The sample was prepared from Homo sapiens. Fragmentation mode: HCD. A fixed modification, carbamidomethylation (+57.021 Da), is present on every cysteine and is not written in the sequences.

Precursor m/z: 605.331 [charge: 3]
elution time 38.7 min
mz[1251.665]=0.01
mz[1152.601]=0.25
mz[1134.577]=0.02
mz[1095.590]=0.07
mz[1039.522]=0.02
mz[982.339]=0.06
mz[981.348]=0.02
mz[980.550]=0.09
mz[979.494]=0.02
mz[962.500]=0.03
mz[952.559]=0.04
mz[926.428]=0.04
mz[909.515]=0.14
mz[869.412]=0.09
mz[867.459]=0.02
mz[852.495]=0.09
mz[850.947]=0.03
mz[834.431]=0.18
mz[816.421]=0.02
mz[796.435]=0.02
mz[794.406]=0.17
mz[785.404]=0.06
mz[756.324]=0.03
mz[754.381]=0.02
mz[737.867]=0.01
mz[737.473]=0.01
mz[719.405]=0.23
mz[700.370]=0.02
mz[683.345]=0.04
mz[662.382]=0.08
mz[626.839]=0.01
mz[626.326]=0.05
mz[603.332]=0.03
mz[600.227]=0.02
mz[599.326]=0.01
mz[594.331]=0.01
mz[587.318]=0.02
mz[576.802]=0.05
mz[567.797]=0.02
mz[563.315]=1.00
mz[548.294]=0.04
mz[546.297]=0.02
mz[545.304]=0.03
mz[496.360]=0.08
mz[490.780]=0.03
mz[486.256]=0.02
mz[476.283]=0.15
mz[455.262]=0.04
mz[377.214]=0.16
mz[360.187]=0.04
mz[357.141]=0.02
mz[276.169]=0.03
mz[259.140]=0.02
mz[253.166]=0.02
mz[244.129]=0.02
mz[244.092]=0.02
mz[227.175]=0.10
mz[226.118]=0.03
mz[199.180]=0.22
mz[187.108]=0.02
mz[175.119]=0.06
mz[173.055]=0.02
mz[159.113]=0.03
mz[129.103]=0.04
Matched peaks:
y1 +R 175.119
y2 +T 276.169
y3 +T 377.214
y4 +V 476.283
y5 +S 563.315
y6 +V 662.382
y7 +G 719.405
y8 +D 834.431
y10 +GA 962.500
y15(2+) 737.867
y16(2+) +L 794.406
y17(2+) +L 850.947
b2 +LL 227.175
b4 +LR 496.360
b7 +PSG 737.473
b8 +D 852.495
b9 +G 909.515
b9(2+) 455.262
b10 +A 980.550
b10(2+) 490.780
b11 +D 1095.590
b11(2+) 548.294
b12 +G 1152.601
b12(2+) 576.802
b13 +V 1251.665
y2-17 259.140
y3-17 360.187
y5-18 545.304
y8-18 816.421
y16-18(2+) 785.404
b12-18(2+) 567.797
a2 199.180
a10 952.559
precursor-18(3+) 599.326
VS-28 internal 159.113
GD internal 173.055
VS internal 187.108
GVS-18 internal 226.118
DGA internal 244.092
GVS internal 244.129
PSGD internal 357.141
Putative IDs:
1) LLLRPSGDGADGVSVTTR | 99%
Formula: C76H132N24O27
Theoretical neutral mass: 1812.9694 Da
Bonds covered: 15 of 17
Taxon: Homo sapiens
Measured neutral mass: 1812.971 Da
Order not shown by the fragments: P5-G7